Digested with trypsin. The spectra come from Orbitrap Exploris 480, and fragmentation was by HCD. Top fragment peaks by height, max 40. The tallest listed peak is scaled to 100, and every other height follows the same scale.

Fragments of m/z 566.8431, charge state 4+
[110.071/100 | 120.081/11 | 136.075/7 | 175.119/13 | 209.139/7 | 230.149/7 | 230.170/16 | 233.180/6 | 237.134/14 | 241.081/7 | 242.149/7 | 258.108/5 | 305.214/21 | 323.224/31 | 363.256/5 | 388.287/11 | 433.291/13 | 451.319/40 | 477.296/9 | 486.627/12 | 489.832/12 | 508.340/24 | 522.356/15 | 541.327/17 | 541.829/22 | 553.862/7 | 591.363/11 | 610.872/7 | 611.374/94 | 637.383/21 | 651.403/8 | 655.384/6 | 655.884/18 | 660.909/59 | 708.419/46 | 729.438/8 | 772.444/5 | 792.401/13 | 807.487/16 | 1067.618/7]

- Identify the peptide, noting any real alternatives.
  1. [TMTpro]-QK[TMTpro]LQDVHVAEGK[TMTpro]	99%

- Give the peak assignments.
  451.319	y1
508.340	y2
637.383	y3
708.419	y4
807.487	y5
433.291	b2++
489.832	b3++
553.862	b4++
611.374	b5++
660.909	b6++
729.438	b7++
486.627	b7+++
209.139	int. VH-CO
237.134	int. VH
242.149	int. LQ
258.108	int. AEG
110.071	Imm-H
305.214	whole tag

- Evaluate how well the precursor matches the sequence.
  Computed m/z 566.8440, giving -1.6 ppm error.

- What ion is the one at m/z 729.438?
  m/z 729.438 is b7++: the first 7 residues (QKLQDVH), charge 2+.

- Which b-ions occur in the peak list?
  b2, b3, b4, b5, b6 and b7.